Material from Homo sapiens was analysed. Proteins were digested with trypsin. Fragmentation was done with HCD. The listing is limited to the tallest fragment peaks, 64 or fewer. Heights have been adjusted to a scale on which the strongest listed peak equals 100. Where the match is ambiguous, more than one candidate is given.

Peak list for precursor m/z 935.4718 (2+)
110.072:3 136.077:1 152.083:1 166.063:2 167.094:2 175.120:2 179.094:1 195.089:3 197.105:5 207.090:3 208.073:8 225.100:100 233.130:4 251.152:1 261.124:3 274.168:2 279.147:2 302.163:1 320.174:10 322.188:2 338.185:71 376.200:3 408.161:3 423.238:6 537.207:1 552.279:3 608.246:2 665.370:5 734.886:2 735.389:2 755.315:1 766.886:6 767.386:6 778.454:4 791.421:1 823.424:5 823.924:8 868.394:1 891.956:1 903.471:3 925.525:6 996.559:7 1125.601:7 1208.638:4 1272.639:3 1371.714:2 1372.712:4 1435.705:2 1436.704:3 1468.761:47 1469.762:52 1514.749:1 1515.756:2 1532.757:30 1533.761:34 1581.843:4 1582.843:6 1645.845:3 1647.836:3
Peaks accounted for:
225.100 b2
338.185 b3
1469.762 y12-CH4SO isotope
1468.761 y12-CH4SO
1533.761 y12 isotope
1532.757 y12
320.174 b3-H2O
823.924 y13++ isotope
996.559 y8
1125.601 y9
767.386 y12++ isotope
1582.843 y13-CH4SO isotope
766.886 y12++
423.238 y3
925.525 y7
197.105 a2
665.370 y5
823.424 y13++
1208.638 y10-CH4SO
778.454 y6
233.130 internal PY-CO
1372.712 y11-CH4SO isotope
1581.843 y13-CH4SO
1645.845 y13
552.279 y4
408.161 internal PYM(ox)
1272.639 y10
207.090 b2-H2O
261.124 internal PY
110.072 imm H
903.471 parent-CH4SO++
1436.704 y11 isotope
175.120 y1
1371.714 y11-CH4SO
735.389 y12-CH4SO++ isotope
734.886 y12-CH4SO++
1435.705 y11
608.246 internal PYM(ox)EA
1515.756 y12-H2O isotope
322.188 y2
537.207 internal PYM(ox)E
755.315 internal PYM(ox)EAF
251.152 internal HL
791.421 y13-CH4SO++
136.077 imm Y
1514.749 y12-H2O
891.956 y14++
Best match: SHLPYM(ox)EAFILETFR
ID confidence: 0.99
Molecular formula: C87H128N20O24S
Calculated monoisotopic mass: 1868.9131 Da
Precursor error: +8.5 ppm
Matched intensity: 94%
Bonds covered: 14 of 14
Species: Homo sapiens